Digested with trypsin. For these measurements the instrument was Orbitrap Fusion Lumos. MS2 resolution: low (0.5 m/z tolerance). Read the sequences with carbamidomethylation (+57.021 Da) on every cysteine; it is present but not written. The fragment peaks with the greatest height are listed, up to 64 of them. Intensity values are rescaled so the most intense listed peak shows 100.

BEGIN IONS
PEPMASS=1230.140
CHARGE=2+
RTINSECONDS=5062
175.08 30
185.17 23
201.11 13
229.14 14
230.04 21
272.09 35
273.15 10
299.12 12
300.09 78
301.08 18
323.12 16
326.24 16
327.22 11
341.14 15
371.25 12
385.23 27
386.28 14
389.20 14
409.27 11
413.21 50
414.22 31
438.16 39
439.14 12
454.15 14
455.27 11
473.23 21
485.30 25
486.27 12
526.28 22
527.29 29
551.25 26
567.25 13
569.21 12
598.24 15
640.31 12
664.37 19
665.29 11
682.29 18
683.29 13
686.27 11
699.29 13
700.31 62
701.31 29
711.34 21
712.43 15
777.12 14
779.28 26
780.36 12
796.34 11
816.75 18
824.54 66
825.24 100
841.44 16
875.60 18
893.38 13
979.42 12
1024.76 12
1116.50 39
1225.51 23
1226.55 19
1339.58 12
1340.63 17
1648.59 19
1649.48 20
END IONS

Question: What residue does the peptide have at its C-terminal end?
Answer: R = arginine.

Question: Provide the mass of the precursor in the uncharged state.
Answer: 2458.265 Da, calculated as (m/z − 1.00728) × 2.

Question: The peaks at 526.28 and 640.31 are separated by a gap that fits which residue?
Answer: The residue matching the gap of 114.03 is asparagine (N), residue mass 114.04.

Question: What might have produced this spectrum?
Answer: ALDILNATPPDVFNHNLENVPR (0.99)

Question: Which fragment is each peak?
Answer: y1 175.08; b2 185.17; y2 or a3 272.09; b3 300.09; y3 371.25; a4 385.23; b4 413.21; y4 485.30; b5 526.28; b6 640.31; b7 711.34; y14^2+ 824.54; y7 841.44

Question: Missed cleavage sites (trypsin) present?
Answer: No missed cleavages.

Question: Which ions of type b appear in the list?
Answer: b2, b3, b4, b5, b6 and b7.

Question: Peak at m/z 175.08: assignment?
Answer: m/z 175.08 is labelled y1, which refers to the last residue (R), charge 1+.

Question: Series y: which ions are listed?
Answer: y1, y3, y4, y7 and y14.